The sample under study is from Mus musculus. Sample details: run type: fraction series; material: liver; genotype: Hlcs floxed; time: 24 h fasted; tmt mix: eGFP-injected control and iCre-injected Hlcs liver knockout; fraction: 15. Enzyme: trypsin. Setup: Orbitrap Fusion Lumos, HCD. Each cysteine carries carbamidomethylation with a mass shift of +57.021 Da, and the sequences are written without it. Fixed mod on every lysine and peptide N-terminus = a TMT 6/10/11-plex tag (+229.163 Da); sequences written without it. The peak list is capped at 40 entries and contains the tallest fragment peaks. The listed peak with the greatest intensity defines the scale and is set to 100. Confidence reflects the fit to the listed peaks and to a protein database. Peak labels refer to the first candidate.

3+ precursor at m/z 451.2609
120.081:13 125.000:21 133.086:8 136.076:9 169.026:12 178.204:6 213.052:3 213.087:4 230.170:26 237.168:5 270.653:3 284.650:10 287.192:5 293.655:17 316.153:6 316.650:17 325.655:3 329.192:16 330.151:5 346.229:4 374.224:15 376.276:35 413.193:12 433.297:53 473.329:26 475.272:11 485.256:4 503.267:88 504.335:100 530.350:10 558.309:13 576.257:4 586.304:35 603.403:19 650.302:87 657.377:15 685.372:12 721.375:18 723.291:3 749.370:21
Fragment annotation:
| m/z | ion |
|---|---|
| 376.276 | y1 +K |
| 433.297 | y2 +G |
| 504.335 | y3 +A |
| 603.403 | y4 +V |
| 287.192 | b1 +G |
| 374.224 | b2 +S |
| 503.267 | b3 +E |
| 650.302 | b4 +M[+15.9949] |
| 749.370 | b5 +V |
| 485.256 | b3-18 |
| 586.304 | b4-64 |
| 685.372 | b5-64 |
| 346.229 | a2 |
| 475.272 | a3 |
| 721.375 | a5 |
| 230.170 | intact tag |
Peptide: GSEM[+15.9949]VVAGK
Estimated probability: 99%
Monoisotopic mass: 1350.7583 Da | Explained intensity: 69% | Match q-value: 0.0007 | Source protein: Inter alpha-trypsin inhibitor, heavy chain 4 (Itih4, A6X935) | Order not fixed by the main ion series: none